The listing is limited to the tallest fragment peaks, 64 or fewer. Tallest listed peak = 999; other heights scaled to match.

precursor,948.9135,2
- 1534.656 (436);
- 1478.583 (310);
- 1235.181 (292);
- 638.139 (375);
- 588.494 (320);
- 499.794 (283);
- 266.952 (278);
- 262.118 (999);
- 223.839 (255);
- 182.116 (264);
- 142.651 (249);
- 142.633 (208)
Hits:
#1 NFTPSGDTNTANSNAEEK [0.60]
#2 something unlisted [0.40]
Observed mass: 1895.812 Da
Identified fragments: {"262.118": "b2+", "1534.656": "y15+"}

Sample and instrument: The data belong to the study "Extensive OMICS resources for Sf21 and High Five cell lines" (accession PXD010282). Species in the dataset: Spodoptera frugiperda and Trichoplusia ni. Enzymatic digestion was performed using trypsin. Charge deconvolution was applied to those fragments whose charge was readable.